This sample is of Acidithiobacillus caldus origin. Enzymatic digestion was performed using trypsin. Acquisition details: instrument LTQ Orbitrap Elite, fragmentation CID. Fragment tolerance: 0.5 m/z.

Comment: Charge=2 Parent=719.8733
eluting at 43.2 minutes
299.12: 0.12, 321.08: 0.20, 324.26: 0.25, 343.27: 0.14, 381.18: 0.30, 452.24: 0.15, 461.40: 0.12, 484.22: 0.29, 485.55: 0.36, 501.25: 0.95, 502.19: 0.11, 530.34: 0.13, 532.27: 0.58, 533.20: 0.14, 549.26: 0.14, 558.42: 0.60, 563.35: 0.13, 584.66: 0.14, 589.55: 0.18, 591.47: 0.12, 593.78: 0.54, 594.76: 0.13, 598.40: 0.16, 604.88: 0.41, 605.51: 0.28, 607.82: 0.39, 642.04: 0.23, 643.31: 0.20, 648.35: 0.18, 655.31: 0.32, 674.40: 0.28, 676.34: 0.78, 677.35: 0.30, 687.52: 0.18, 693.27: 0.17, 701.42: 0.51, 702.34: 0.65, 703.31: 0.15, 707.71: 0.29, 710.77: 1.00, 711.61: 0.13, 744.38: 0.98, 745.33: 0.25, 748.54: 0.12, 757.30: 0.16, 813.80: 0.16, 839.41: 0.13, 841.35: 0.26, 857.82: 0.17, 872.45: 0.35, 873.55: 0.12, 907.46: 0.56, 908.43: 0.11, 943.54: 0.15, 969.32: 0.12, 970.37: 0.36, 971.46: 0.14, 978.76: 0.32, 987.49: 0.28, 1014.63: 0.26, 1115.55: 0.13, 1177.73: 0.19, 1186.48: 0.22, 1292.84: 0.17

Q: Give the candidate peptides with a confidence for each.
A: [-17.0265]-QLVGADKPDAWQK
Match probability: 0.99

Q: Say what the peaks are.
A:
710.77,precursor-H2O²⁺
744.38,y6
558.42,y10²⁺
532.27,y4
907.46,b9
607.82,y11²⁺
872.45,y7
381.18,b4
987.49,y8
324.26,b3
745.33,y6 M+1
452.24,b5
549.26,b6-H2O
533.20,y4 M+1
1115.55,y10
873.55,y7 M+1
461.40,y3
908.43,b9 M+1

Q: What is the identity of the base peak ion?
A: The annotation at m/z 710.77 is precursor-H2O²⁺, which stands for the whole peptide after loss of water.

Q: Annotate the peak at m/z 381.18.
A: For m/z 381.18, the assignment is b4: the first 4 residues (QLVG), charge 1+.

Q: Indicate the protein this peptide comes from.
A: Glucose dehydrogenase (BAE27_04920, A0A1E7YW26), residues 101 to 113.